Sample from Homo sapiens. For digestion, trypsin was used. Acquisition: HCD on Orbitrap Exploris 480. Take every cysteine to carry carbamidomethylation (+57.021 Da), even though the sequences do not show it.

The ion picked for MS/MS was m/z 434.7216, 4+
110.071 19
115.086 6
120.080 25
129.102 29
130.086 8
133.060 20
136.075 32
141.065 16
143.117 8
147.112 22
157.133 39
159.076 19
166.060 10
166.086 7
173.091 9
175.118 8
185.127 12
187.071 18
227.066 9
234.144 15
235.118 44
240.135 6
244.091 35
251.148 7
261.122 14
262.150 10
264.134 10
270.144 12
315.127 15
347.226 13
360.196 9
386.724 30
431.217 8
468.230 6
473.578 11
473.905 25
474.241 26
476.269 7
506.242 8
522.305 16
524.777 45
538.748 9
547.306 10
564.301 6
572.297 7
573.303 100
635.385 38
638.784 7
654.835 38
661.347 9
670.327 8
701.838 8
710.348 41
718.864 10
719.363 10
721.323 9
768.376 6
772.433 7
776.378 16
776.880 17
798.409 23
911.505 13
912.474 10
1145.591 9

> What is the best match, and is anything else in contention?
LADQYPHLHNAELSK
Certainty: 99%
Could also be: none

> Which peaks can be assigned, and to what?
mz,ion
573.303,y(10)(2+)
524.777,y(9)(2+)
235.118,internal PH
710.348,y(12)-NH3(2+)
157.133,a(2)
654.835,y(11)(2+)
244.091,internal DQ
136.075,immonium Y
129.102,y(1)-H2O
798.409,y(7)
147.112,y(1)
110.071,immonium H
159.076,internal AD-CO
187.071,internal AD
776.880,y(13)(2+) 13C
776.378,y(13)(2+)
315.127,internal ADQ
234.144,y(2)
261.122,internal YP
347.226,y(3)
185.127,b(2)
719.363,y(12)(2+) 13C
718.864,y(12)(2+)
547.306,y(5)
661.347,y(6)
1145.591,y(10)
130.086,y(1)-NH3
476.269,y(4)
251.148,internal HL
564.301,y(10)-H2O(2+)

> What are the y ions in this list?
y1, y2, y3, y4, y5, y6, y7, y9, y10, y11, y12 and y13.